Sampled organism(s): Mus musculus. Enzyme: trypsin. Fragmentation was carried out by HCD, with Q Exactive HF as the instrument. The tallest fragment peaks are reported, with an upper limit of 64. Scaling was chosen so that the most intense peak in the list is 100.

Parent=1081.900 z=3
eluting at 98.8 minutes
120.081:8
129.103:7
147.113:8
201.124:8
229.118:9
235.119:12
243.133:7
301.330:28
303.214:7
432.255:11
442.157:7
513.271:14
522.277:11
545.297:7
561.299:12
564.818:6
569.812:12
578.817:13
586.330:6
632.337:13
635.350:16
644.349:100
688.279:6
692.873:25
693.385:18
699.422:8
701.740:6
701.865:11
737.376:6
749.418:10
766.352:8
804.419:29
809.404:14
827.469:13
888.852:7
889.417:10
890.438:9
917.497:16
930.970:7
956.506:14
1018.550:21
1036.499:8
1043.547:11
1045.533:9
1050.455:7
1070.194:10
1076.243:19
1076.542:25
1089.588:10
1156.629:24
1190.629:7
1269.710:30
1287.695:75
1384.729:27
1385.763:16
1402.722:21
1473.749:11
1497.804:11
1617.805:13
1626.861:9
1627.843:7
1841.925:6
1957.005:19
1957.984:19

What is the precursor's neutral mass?
The m/z less the proton mass (1.00728), all multiplied by 3, is 3242.678 Da.

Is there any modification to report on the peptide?
No modifications to list.

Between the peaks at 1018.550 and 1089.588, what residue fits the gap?
The residue matching the gap of 71.038 is alanine (A), residue mass 71.037.

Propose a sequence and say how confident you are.
TTLNRIQESLIDLEGSADPTATLTAAEERK
Confidence in the match: 90%
Close rivals: none

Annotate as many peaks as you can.
y1-H2O: 129.103
y1: 147.113
SL internal: 201.124
ID internal: 229.118
LE internal: 243.133
y2: 303.214
y3: 432.255
b9-H2O^2: 513.271
b9^2: 522.277
y10^2: 545.297
y4: 561.299
b10-H2O^2: 569.812
b10^2: 578.817
b5: 586.330
y5: 632.337
b11^2: 635.350
y12^2: 644.349
b12^2: 692.873
b6: 699.422
y13^2: 701.865
y14^2: 737.376
b13^2: 749.418
y7: 804.419
y16^2: 809.404
b7: 827.469
y8: 917.497
b8: 956.506
y9: 1018.550
b9: 1043.547
y10: 1089.588
b10: 1156.629
y11: 1190.629
b11: 1269.710
y12: 1287.695
b12: 1384.729
y13: 1402.722
y14: 1473.749
b13: 1497.804
y16: 1617.805
b14: 1626.861
b17: 1841.925
b18: 1957.005

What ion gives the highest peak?
The peak at m/z 644.349 is y12^2: the last 12 residues (PTATLTAAEERK), charge 2+.